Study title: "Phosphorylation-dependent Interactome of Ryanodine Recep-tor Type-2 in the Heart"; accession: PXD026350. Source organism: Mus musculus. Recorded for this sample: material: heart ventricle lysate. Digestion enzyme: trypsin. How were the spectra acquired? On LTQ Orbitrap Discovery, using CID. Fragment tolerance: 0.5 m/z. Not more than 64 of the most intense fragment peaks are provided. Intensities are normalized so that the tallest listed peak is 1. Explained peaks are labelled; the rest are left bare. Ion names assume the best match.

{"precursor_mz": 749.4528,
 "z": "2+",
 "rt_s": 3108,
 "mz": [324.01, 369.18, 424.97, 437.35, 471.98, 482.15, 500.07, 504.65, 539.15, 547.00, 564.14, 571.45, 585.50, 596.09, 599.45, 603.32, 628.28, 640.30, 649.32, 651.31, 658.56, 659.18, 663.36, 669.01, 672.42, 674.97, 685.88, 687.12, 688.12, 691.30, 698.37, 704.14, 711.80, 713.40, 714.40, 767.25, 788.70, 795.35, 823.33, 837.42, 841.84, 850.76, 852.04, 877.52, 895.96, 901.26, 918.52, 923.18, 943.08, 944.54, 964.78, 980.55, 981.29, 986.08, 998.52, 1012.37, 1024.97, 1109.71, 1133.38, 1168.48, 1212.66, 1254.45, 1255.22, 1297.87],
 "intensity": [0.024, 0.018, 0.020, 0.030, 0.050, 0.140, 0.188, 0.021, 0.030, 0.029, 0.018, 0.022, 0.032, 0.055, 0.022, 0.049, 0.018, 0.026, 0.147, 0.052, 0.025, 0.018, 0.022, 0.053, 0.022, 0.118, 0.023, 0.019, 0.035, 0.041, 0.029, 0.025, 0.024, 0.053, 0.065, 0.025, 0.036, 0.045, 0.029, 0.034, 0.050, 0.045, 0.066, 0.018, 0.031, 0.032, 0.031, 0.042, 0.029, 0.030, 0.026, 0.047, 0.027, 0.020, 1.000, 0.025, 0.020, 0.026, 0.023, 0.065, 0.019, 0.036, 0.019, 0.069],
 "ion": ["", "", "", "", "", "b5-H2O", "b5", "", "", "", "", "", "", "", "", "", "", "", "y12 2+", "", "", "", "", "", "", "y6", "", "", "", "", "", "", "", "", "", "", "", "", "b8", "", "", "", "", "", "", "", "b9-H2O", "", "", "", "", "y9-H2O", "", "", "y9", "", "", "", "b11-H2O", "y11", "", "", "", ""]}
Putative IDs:
1) TVEGLPLIINTSLK	0.90
PTMs: none | Calculated monoisotopic mass: 1496.8814 Da | Explained intensity: 51% | Protein match: Myosin light chain kinase 3 (Mylk3, Q3UIZ8) | Precursor neutral mass: 1496.891 Da